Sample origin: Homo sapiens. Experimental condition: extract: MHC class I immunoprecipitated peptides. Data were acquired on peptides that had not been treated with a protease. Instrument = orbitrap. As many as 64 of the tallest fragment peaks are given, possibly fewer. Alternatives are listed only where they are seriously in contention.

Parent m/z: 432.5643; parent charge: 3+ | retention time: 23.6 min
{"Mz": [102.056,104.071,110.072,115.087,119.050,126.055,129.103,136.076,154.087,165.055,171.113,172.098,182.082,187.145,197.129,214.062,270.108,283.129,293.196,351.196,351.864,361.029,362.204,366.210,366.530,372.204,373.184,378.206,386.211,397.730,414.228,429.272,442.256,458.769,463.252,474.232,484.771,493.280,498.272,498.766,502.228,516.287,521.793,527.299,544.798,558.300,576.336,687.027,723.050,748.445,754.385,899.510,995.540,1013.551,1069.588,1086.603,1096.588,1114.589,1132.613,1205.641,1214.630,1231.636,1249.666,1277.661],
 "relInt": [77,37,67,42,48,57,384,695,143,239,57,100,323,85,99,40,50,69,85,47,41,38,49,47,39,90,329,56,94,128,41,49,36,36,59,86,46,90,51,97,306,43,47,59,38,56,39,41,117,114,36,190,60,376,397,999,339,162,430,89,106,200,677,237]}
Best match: RTDEIRKNTY
Probability correct: 99%
Theoretical neutral mass: 1294.6630 Da
Precursor error: +6.2 ppm
Intensity explained: 35%
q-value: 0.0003
Protein match: Sickle tail protein homolog (KIAA1217, Q5T5P2)
Protein positions: 1654-1663
Organism: Homo sapiens
Precursor neutral mass: 1294.671 Da
Explained peaks: 102.056 imm E | 136.076 imm Y | 182.082 y1 | 283.129 y2 | 373.184 b3 | 386.211 b6²⁺ | 397.730 y6²⁺ | 474.232 a4 | 498.272 b8-H2O²⁺ | 498.766 b8-NH3²⁺ | 502.228 b4 | 754.385 b6-NH3 | 899.510 b7 | 995.540 b8-H2O | 1013.551 b8 | 1096.588 b9-H2O